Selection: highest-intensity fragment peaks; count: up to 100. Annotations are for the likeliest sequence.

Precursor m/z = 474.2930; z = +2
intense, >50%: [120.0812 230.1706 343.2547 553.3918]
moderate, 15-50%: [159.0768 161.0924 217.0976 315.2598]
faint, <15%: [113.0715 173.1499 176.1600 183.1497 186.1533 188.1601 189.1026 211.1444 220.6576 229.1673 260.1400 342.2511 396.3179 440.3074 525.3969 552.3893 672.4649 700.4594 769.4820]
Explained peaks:
ion	m/z
Imm-F	120.0812
internal SA	159.0768
y2	161.0924
internal PL-28	183.1497
internal PL	211.1444
cleaved tag	230.1706
a1	315.2598
b1	343.2547
b2	440.3074
a3	525.3969
b3	553.3918
a4	672.4649
b4	700.4594
b5-18	769.4820
Leading candidate: [TMT6plex]-IPLFSAA
Chance of being right: 95%
Formula: C43[13C]4H75N8[15N]O11 | Calculated mass: 946.5691 Da | Protein's organism: Emiliania huxleyi | Observed mass: 946.571 Da | Stretches of unproven order: none

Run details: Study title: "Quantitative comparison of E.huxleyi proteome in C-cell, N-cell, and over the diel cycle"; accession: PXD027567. The sample material stems from Emiliania huxleyi. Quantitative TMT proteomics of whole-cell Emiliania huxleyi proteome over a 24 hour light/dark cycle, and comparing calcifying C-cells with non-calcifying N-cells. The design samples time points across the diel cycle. Protein digestion was performed with trypsin. These are HCD spectra acquired on Q Exactive HF.